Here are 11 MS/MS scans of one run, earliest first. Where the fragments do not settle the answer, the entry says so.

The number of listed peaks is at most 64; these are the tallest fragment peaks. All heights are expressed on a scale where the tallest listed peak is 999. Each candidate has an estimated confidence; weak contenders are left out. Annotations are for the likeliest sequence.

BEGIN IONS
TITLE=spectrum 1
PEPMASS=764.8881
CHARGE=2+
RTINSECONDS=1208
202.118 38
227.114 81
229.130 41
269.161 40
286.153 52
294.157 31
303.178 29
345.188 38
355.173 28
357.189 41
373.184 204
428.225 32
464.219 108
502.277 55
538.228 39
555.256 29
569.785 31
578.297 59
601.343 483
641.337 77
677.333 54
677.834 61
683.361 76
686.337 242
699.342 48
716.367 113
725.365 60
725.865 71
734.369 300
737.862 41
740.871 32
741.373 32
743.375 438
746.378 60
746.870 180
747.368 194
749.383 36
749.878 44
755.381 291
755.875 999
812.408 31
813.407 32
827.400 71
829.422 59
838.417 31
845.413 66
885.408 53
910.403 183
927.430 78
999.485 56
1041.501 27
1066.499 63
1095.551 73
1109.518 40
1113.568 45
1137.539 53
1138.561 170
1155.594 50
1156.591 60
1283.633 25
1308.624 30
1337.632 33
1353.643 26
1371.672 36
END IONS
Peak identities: y2-NH3 (229.130) | y3-NH3 (286.153) | y3 (303.178) | y4-NH3 (357.189) | y5-NH3 (428.225) | y6 (502.277) | PGRED internal (555.256) | y12-NH3^2+ (569.785) | y12^2+ (578.297) | y7 (601.343) | b14^2+ (677.834) | y8-NH3 (699.342) | y8 (716.367) | parent-H2O^2+ (755.875) | b7 (813.407) | y9-H2O (827.400) | y9 (845.413) | b8-H2O (910.403) | y11-NH3 (1041.501) | b10-H2O (1066.499) | b11-H2O (1137.539) | y12-NH3 (1138.561) | y12 (1155.594) | y12 isotope (1156.591) | b13 (1283.633) | b14-NH3 (1337.632)
Peptide matches:
* (+43.01)-SSRPGREDVGAAGAR [85%]
Precursor mass error: +7.5 ppm | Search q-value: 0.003

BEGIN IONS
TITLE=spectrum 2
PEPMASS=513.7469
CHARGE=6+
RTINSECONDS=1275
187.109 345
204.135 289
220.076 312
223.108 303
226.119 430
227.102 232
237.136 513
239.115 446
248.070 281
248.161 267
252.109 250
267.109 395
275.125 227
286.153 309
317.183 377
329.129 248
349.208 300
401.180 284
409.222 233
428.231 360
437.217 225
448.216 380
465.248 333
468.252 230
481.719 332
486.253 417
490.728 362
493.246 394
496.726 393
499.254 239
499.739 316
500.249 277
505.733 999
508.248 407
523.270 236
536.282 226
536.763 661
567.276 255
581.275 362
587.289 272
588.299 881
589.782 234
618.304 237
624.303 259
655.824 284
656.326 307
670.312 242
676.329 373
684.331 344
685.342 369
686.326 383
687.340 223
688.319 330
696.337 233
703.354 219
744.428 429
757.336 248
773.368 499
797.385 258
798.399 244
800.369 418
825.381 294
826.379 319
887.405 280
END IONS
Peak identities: y2 (248.161) | y3 (349.208) | y4-H2O (468.252) | b7^2+ (493.246) | b8^2+ (536.763) | y10^2+ (587.289) | b9^2+ (618.304) | y11^2+ (655.824) | y11^2+ isotope (656.326) | y14^2+ (798.399)
Peptide matches:
* K(+58.01)NWVERNSYSC(+57.02)SVVHEGLHNHHTTK [35%]

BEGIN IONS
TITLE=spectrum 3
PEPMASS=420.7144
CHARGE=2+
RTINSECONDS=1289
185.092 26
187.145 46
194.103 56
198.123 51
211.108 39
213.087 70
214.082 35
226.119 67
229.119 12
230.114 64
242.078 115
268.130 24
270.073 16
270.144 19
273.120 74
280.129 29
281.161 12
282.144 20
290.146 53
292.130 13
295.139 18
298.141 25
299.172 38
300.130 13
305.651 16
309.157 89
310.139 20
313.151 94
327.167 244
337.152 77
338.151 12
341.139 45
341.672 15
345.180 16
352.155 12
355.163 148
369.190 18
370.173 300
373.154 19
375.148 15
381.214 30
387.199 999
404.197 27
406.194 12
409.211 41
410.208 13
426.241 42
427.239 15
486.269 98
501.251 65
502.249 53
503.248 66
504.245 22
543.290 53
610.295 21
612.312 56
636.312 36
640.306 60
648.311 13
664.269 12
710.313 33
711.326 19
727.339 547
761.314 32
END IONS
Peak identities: PD-CO internal (185.092) | b2-H2O (211.108) | PD internal (213.087) | S(-18.01)GV internal (226.119) | b2 (229.119) | DS(-18.01)G internal (242.078) | a3 (270.144) | y2-NH3 (273.120) | b3-H2O (280.129) | y2 (290.146) | b3 (298.141) | a4 (327.167) | b4-H2O (337.152) | b4 (355.163) | y3-H2O (369.190) | y3-NH3 (370.173) | y3 (387.199) | y4 (486.269) | y5 (543.290) | y6 (612.312) | y7-NH3 (710.313) | y7 (727.339)
Peptide matches:
* LDS(-18.01)GVPDR [45%]
* LD(-18.01)SGVPDR [45%]
The site of the modification is ambiguous.

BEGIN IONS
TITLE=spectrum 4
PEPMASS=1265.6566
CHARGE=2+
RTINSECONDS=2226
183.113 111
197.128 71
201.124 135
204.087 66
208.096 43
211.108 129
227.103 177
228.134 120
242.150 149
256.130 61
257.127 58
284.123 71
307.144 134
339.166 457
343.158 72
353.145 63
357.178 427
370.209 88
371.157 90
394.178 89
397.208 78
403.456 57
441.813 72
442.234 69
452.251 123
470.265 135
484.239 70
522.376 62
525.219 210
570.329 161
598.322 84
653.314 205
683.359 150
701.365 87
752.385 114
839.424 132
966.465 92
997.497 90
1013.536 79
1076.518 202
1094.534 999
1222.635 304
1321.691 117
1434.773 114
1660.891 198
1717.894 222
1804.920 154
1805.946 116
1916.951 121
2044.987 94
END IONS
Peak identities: a2 (201.124) | b2-H2O (211.108) | PE internal (227.103) | VQ internal (228.134) | QL internal (242.150) | QQ internal (257.127) | GPE internal (284.123) | y2 (307.144) | b3-H2O (339.166) | b3 (357.178) | QLQ internal (370.209) | SGPE internal (371.157) | y3 (394.178) | GPEL internal (397.208) | b4-H2O (452.251) | b4 (470.265) | y4 (525.219) | a5 (570.329) | b5 (598.322) | y10-H2O (1076.518) | y10 (1094.534) | y11 (1222.635) | y12 (1321.691) | y13 (1434.773) | y15 (1660.891) | y16 (1717.894) | y17 (1804.920)
Peptide matches:
* EVQLQQSGPELVKP(+15.99)GASVK(+14.02)MSC(+57.02)K [75%]
* EVQLQQSGPELVKPGASVK(+14.02)M(+15.99)SC(+57.02)K [10%]
The site of the modification is ambiguous.

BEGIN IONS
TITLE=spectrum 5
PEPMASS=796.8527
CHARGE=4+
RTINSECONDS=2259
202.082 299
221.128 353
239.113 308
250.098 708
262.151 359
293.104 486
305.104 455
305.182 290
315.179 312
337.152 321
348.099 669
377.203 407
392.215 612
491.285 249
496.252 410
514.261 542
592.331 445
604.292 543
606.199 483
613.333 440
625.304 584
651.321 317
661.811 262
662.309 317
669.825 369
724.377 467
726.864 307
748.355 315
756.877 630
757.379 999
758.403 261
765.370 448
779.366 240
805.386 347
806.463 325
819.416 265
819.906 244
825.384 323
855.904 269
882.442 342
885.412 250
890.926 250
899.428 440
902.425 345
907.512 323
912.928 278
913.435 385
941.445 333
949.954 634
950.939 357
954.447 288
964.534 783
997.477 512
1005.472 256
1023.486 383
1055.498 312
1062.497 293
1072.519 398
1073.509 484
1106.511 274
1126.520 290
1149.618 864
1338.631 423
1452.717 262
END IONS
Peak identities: y2 (262.151) | b10-H2O (1055.498) | b10 (1073.509)
Peptide matches:
* QSPSHVRHGSGSGHSSSHGQ(+0.98)HGSGSSYSYSR picked at isotope +2 [20%]
* Q(+0.98)SPSHVRHGSGSGHSSSHGQHGSGSSYSYSR picked at isotope +2 [15%]
* QSPSHVRHGSGSGHSSSHGQHGSGSSYSYSR picked at isotope +3 [5%]
The extra dalton could be deamidation or an isotope peak.

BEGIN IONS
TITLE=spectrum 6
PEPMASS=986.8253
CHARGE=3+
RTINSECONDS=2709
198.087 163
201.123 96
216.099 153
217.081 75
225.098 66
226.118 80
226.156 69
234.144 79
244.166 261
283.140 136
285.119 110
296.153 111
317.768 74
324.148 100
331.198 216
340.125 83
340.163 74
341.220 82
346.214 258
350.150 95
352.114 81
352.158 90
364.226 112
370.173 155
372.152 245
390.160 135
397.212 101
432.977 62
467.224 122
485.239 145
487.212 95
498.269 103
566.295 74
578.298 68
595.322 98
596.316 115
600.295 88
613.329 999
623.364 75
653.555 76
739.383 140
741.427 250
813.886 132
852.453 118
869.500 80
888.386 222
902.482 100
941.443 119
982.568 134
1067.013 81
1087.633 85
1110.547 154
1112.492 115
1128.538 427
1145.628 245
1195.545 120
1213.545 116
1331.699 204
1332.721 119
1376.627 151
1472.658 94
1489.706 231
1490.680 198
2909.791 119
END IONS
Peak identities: SQ-H2O internal (198.087) | SL internal (201.123) | SQ internal (216.099) | HS internal (225.098) | y2-H2O (226.156) | y2 (244.166) | PGQ internal (283.140) | b3-H2O (285.119) | HW-CO internal (296.153) | HW internal (324.148) | y3 (331.198) | HSN(+0.98) internal (340.125) | WY internal (350.150) | PGQS internal (370.173) | b4-H2O (372.152) | b4 (390.160) | PGQSP internal (467.224) | b5-H2O (485.239) | HWY internal (487.212) | y5-H2O (498.269) | y6-H2O (595.322) | YLHW internal (600.295) | y6 (613.329) | b7 (739.383) | y7 (741.427) | b15^2+ (813.886) | y8-NH3 (852.453) | y8 (869.500) | b9 (941.443) | y9 (982.568) | b11 (1112.492) | y10 (1145.628) | b12-H2O (1195.545) | b12 (1213.545) | y11 (1331.699) | b13 (1376.627) | b14-NH3 (1472.658) | b14 (1489.706)
Peptide matches:
* SSQSLVHSN(+0.98)GNTYLHWYLQKPGQSPK picked at isotope +1 [90%]

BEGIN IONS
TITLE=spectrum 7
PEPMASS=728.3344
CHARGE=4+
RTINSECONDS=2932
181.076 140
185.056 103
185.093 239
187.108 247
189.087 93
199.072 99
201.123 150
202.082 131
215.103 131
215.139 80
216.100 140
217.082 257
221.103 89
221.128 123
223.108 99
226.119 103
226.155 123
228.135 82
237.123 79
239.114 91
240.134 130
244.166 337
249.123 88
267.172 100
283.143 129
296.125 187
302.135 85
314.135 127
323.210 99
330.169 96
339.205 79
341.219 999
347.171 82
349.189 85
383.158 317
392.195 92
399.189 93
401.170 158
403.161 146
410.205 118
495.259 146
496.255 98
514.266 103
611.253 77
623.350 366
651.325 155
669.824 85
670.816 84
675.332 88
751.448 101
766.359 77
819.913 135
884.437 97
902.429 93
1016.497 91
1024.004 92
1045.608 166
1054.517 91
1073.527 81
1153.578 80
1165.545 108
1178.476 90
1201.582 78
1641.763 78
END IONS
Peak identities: b2 (185.093) | y2-H2O (226.155) | y2 (244.166) | PGQ internal (283.143) | b3-H2O (296.125) | SVD internal (302.135) | b3 (314.135) | y3-H2O (323.210) | y3 (341.219) | b4-H2O (383.158) | b4 (401.170) | y6 (623.350) | y7 (751.448)
Peptide matches:
* (+26.02)-ASESVDSYGNSFM(+15.99)HWYQQKPGQPPK [30%]
* (+26.02)-ASESVDSYGNSFMHW(+15.99)YQQKPGQPPK [10%]
The site of the modification is ambiguous.

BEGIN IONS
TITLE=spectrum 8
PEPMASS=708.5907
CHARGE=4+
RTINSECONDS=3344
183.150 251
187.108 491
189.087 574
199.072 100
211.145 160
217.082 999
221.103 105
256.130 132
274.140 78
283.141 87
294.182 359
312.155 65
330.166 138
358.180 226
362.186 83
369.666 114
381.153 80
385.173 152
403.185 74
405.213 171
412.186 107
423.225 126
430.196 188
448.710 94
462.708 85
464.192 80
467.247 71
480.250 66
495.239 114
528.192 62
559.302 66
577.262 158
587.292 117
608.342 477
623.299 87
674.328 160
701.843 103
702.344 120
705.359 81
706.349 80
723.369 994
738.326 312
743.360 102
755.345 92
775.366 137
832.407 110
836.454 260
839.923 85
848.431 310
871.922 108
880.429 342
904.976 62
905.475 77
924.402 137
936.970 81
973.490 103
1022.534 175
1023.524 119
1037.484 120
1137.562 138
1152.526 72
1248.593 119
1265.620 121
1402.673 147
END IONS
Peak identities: no assignments
Peptide matches: not identified

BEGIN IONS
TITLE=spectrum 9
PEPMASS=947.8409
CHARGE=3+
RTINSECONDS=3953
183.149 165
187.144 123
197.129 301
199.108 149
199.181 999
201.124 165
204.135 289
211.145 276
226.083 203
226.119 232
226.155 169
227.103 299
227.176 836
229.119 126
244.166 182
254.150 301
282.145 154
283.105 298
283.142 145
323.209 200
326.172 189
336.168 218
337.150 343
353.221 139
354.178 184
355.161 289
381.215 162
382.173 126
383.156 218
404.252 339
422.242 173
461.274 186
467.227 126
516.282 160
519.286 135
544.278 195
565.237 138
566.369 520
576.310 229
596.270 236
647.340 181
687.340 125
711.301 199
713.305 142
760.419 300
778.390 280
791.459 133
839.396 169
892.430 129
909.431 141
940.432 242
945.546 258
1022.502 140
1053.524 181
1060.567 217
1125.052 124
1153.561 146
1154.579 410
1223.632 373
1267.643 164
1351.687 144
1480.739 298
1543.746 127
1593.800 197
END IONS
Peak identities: a2 (199.181) | GPA internal (226.119) | b2 (227.176) | PVG internal (254.150) | GPAG internal (283.142) | y4 (404.252) | PVGPA internal (422.242) | y5 (519.286) | y6 (647.340) | y7 (760.419) | y8 (945.546) | y9 (1060.567) | y20^2+ (1125.052) | y21^2+ (1153.561) | y10 (1223.632) | y11 (1351.687) | y12 (1480.739) | y13 (1593.800)
Peptide matches:
* LILPVGPAGGNQMLEQYDK(+57.02)LQDGSIK [35%]

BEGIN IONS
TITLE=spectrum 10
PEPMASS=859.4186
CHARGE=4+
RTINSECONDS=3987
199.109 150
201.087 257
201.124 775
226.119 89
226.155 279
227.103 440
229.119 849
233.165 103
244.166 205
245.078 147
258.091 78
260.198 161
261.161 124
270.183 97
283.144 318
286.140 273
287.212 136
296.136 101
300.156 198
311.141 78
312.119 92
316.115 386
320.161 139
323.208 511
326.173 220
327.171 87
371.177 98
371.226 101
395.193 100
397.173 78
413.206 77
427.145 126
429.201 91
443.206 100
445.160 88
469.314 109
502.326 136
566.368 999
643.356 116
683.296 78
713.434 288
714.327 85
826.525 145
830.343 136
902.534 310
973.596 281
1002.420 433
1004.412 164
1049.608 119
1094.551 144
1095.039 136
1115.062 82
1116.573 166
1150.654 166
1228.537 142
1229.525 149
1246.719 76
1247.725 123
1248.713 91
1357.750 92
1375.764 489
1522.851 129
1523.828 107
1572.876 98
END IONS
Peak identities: y2 (260.198) | y4 (502.326) | y9 (902.534) | y10 (1049.608) | y11 (1150.654)
Peptide matches:
* MEAEDLGIYFC(+57.02)SQTTHVPW(+15.99)TFGGGTKLEIK picked at isotope +3 [30%]
* M(+15.99)EAEDLGIYFC(+57.02)SQTTHVPWTFGGGTKLEIK picked at isotope +3 [20%]
The site of the modification is ambiguous.

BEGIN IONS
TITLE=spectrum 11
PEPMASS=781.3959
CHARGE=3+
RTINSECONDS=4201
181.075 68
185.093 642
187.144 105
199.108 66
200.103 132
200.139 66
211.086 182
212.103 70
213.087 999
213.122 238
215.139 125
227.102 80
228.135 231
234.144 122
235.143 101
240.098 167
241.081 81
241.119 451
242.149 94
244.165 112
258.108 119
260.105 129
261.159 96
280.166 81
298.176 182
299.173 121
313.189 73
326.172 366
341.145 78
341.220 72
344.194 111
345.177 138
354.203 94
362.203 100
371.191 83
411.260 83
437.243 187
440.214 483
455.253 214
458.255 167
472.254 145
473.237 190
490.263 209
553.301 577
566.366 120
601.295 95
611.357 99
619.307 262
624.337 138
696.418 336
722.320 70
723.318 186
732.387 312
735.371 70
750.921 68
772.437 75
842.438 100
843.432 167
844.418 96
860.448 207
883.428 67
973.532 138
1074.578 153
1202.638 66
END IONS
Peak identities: a2 (185.093) | TL-CO internal (187.144) | AQ internal (200.103) | LN-CO internal (200.139) | b2 (213.087) | TL internal (215.139) | LN internal (228.135) | y2 (234.144) | QE-H2O internal (240.098) | LQ internal (242.149) | QE internal (258.108) | QM internal (260.105) | a3 (298.176) | ALN internal (299.173) | LAQ internal (313.189) | b3 (326.172) | LNL internal (341.220) | y3-H2O (344.194) | y3-NH3 (345.177) | y3 (362.203) | QLE internal (371.191) | b4 (440.214) | y4-H2O (472.254) | y4-NH3 (473.237) | y4 (490.263) | b5 (553.301) | y5-H2O (601.295) | y5 (619.307) | b6 (624.337) | y6 (732.387) | b7-NH3 (735.371) | y7-H2O (842.438) | y7 (860.448) | b8 (883.428) | y8 (973.532) | y9 (1074.578) | y10 (1202.638)
Peptide matches:
* (+26.02)-DALNLAQMQEQTLQLEQQSK [90%]
Precursor mass error: +3.2 ppm | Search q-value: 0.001

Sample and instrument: Digest: trypsin. Instrument and fragmentation method: Q Exactive, HCD.